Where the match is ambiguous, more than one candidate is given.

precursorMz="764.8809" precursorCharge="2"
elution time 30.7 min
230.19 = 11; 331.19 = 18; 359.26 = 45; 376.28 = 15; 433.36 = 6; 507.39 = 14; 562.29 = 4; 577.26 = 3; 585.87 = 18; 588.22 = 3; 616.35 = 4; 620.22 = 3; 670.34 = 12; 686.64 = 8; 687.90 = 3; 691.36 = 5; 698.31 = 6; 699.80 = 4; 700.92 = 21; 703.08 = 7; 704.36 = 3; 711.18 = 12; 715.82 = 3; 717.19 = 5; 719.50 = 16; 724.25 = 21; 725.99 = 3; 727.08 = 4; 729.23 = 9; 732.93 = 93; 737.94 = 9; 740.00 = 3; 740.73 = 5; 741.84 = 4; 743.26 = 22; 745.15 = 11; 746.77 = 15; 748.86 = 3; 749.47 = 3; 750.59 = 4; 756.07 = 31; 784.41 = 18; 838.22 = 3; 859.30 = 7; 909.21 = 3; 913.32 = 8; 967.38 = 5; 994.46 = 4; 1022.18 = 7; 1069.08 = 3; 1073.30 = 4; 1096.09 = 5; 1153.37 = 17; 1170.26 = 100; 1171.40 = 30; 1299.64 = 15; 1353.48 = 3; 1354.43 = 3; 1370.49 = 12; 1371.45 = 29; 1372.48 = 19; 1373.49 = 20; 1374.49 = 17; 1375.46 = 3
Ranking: {"[+229.1629]-EPC[+57.0215]ENYMK[+229.1629]": "high"}
Error: +0.3 ppm
Explained intensity: 43%
Backbone bonds with an ion: 6 of 7
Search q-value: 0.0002
Measured neutral mass: 1527.747 Da
Order not shown by the fragments: P2-C3
Peaks accounted for:
- y(1), 376.28
- y(2), 507.39
- y(3), 670.34
- y(4), 784.41
- y(5), 913.32
- y(7), 1170.26
- y(7)^2, 585.87
- b(1), 359.26
- b(3), 616.35
- b(4), 745.15
- b(5), 859.30
- b(7), 1153.37
- a(1), 331.19
- a(3), 588.22
- a(6), 994.46
- prec-H2O^2, 756.07
- y(7) M+1, 1171.40

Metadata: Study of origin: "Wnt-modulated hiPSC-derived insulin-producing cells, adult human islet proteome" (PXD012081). The sample under study is from Homo sapiens. Sample conditions: run type: fraction series; material: hiPSC-derived pancreatic endocrine cells and adult pancreatic islets (mixed in TMT pool); extract: basic pH reversed-phase peptide fraction. Proteins were proteolysed with trypsin. Instrument and fragmentation method: Orbitrap Fusion, CID. Fragment masses are of low resolution, good to about 0.5 m/z.